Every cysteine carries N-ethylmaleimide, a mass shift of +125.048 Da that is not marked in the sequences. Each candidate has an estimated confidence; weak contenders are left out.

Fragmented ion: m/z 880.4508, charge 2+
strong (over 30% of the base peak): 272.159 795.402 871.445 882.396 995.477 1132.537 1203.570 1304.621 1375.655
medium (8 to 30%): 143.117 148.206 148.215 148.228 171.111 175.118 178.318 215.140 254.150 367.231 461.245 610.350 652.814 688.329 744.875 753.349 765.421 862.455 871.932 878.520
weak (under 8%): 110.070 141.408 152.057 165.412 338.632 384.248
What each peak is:
y1 +R: 175.12
y4 +TAN: 461.25
y6 +YE: 753.35
y7 +E: 882.40
y8 +L: 995.48
y9 +H: 1132.54
y10 +A: 1203.57
y11 +T: 1304.62
y11 2+: 652.81
y12 +A: 1375.66
y12 2+: 688.33
y13 2+ +I: 744.88
y14 2+ +T: 795.40
b2 +GI: 171.11
b3 +T: 272.16
b8: 765.42
b3-H2O: 254.15
b4-H2O: 367.23
b7-H2O: 610.35
a2: 143.12
p-H2O 2+: 871.45
p-NH3 2+: 871.93
internal-IT: 215.14
H immonium: 110.07
Rank 1: GITIATAHLEYETANR
How sure: 99%
Other candidates: none found
Modifications: none
Chemical formula: C76H122N22O26
Theoretical neutral mass: 1758.8901 Da
Error: -1.7 ppm
Explained intensity: 83%
Backbone bonds with an ion: 11 of 15
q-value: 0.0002
Precursor neutral mass: 1758.887 Da

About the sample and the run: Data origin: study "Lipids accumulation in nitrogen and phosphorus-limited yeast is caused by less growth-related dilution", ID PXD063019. Organisms in this study: Yarrowia lipolytica and Rhodotorula toruloides. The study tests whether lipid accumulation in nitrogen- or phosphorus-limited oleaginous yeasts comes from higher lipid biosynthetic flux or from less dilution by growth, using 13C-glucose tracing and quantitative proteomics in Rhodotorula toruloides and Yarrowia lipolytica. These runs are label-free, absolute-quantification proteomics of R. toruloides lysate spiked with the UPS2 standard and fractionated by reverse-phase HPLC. Recorded for this sample: strain: IFO0880; material: cells; method: label-free data-dependent acquisition, Orbitrap Fusion Lumos. Enzyme used for proteolysis: trypsin. Fragmentation by HCD.